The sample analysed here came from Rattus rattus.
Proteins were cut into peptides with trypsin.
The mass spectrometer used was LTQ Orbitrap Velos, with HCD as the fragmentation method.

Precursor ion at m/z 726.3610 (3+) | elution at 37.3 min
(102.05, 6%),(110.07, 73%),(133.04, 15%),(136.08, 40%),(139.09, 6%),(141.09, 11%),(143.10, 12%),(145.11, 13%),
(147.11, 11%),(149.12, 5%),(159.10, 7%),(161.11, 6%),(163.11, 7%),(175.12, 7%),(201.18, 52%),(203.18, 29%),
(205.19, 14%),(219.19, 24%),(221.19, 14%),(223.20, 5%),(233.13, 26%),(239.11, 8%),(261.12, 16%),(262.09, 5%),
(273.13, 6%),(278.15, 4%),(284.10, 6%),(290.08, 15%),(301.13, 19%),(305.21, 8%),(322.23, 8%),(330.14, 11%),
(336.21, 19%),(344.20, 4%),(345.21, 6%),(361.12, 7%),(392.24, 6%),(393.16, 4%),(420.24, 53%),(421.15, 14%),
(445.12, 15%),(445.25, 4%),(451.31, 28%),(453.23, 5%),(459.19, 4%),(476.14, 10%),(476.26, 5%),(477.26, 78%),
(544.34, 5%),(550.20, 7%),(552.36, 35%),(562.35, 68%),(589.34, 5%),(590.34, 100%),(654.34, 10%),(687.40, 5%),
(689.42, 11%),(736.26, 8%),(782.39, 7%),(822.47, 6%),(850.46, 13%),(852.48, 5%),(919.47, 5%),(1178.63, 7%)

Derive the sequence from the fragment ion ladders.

The precursor at m/z 726.3610, charge 3+, has a neutral mass of 2176.061 Da.

y ions in order from the C-terminus, measured from water plus a proton (19.018):
y1 451.31: +432.29 = K(+304.21)
y2 552.36: +101.05 = T
y3 689.42: +137.06 = H
y4 852.48: +163.06 = Y
Subtract the last y ion from the whole peptide (MH+): 1324.59 = a gap, not read here

Here is the b series, read from the N-terminus and starting from a proton (1.007):
b1 420.24: +419.23 = D with the terminal +304.21
b2 477.26: +57.02 = G
b3 590.34: +113.08 = L/I
b4 687.40: +97.06 = P
b5 850.46: +163.06 = Y

From b 850.46, y 852.48 and the neutral mass: 475.14 = a gap, not read here

Together the steps give [+304.2054]-DGLPY[475.14]YHTK[+304.2054], with each open stretch written as its mass. Leu and Ile weigh the same, so both are written L.

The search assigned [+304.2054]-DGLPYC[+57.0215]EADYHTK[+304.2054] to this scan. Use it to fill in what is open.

Gap 475.14 -> C[+57.0215]EAD (475.137)
The whole peptide comes to 2176.072 Da, against 2176.061 measured.

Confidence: firm
What each peak is: 451.31 is y1, 552.36 is y2, 689.42 is y3, 345.21 is y3²⁺, 852.48 is y4, 420.24 is b1, 477.26 is b2, 590.34 is b3, 687.40 is b4, 850.46 is b5, 336.21 is y3-H2O²⁺, 392.24 is a1, 562.35 is a3, 822.47 is a5, 233.13 is int PY-CO, 239.11 is int HT, 261.12 is int PY, 262.09 is int C[+57.0215]E-CO, 273.13 is int YH-CO, 290.08 is int C[+57.0215]E, 301.13 is int YH, 361.12 is int C[+57.0215]EA, 421.15 is int PYC[+57.0215], 476.14 is int C[+57.0215]EAD, 550.20 is int PYC[+57.0215]E, 736.26 is int PYC[+57.0215]EAD, 102.05 is imm E, 110.07 is imm H, 133.04 is imm C(cam), 136.08 is imm Y, 305.21 is tag ion